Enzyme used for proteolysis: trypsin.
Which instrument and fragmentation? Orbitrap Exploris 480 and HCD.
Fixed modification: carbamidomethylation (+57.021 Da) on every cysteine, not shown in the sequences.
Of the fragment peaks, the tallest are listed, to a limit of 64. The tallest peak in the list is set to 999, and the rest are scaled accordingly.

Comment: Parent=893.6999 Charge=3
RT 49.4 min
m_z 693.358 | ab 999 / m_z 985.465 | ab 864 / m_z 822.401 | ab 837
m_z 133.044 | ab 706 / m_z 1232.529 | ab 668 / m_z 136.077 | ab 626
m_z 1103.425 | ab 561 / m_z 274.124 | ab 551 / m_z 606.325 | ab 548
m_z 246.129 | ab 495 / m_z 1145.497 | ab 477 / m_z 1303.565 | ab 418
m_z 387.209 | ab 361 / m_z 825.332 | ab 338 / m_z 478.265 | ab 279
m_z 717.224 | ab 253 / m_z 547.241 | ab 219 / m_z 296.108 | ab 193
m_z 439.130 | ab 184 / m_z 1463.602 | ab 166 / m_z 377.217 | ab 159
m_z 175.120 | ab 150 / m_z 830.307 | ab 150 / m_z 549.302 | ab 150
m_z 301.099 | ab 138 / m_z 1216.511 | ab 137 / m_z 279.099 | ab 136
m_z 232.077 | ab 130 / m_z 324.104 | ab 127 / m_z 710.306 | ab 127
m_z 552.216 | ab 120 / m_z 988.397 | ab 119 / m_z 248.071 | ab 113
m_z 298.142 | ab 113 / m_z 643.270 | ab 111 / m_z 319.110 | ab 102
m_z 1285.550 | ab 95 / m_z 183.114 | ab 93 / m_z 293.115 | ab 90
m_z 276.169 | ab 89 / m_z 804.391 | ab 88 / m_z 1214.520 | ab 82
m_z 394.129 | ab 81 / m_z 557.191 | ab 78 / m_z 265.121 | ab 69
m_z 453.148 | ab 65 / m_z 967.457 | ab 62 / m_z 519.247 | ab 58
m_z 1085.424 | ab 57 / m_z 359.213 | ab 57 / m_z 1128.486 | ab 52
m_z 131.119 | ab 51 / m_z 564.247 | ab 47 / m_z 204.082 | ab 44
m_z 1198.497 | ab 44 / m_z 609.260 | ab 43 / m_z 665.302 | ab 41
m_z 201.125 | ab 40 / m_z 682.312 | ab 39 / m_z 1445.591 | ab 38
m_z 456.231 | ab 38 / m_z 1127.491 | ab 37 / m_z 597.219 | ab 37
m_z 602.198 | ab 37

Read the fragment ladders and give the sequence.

The precursor ion at m/z 893.6999 carries charge 3+, so its neutral mass is 2678.078 Da.

y ladder (C-terminus first), start = water + proton (19.018):
y1 175.120: +156.102 = R
y2 276.169: +101.049 = T
y3 377.217: +101.048 = T
y4 478.265: +101.048 = T
y5 549.302: +71.037 = A
y6 606.325: +57.023 = G
y7 693.358: +87.033 = S
y8 822.401: +129.043 = E
y9 985.465: +163.064 = Y
y10 1145.497: +160.032 = C(+57.02)
y11 1232.529: +87.032 = S
y12 1303.565: +71.036 = A
y13 1463.602: +160.037 = C(+57.02)
MH+ minus the last y ion: 1215.48 = a stretch that the mass alone does not identify

b ions read from the N-terminal end; the starting point is a proton (1.007):
b2 274.124: +273.117 = a gap (could be C(+57.02) + L/I, or S + W, in either order)
b3 387.209: +113.085 = L/I
b4 547.241: +160.032 = C(+57.02)
b5 710.306: +163.065 = Y
b6 825.332: +115.026 = D
b7 988.397: +163.065 = Y
b8 1103.425: +115.028 = D
b9 1216.511: +113.086 = L/I

The steps fix <gap 273.117>LCYDYDLCASCYESGATTTR, where a mass stands for residues that they leave open. I and L are not distinguished.

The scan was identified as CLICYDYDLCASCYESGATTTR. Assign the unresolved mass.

The gap of 273.117 is C(cam)L, calculated 273.115.
Whole peptide: calculated 2678.076 Da, measured 2678.078.

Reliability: very high, 99%
Fragment ions:
- a(1), 133.044
- imm(Y), 136.077
- y(1), 175.120
- internal CA-CO, 204.082
- internal CA, 232.077
- a(2), 246.129
- internal SC, 248.071
- internal YE-CO, 265.121
- b(2), 274.124
- y(2), 276.169
- internal YD, 279.099
- internal YE, 293.115
- internal CY-CO, 296.108
- internal CAS-H2O, 301.099
- internal CAS, 319.110
- internal CY, 324.104
- a(3), 359.213
- y(3), 377.217
- b(3), 387.209
- internal DYD, 394.129
- internal CYD, 439.130
- internal CYE, 453.148
- y(4), 478.265
- a(4), 519.247
- b(4), 547.241
- y(5), 549.302
- internal ICYD, 552.216
- internal YDYD, 557.191
- y(10)-H2O(2+), 564.247
- internal CYDY, 602.198
- y(6), 606.325
- a(5), 682.312
- y(7), 693.358
- b(5), 710.306
- y(8)-H2O, 804.391
- y(8), 822.401
- b(6), 825.332
- y(9)-H2O, 967.457
- y(9), 985.465
- b(7), 988.397
- b(8)-H2O, 1085.424
- b(8), 1103.425
- y(10)-H2O, 1127.491
- y(10)-H2O+i, 1128.486
- y(10), 1145.497
- b(9)-H2O, 1198.497
- y(11)-H2O, 1214.520
- b(9), 1216.511
- y(11), 1232.529
- y(12)-H2O, 1285.550
- y(12), 1303.565
- y(13)-H2O, 1445.591
- y(13), 1463.602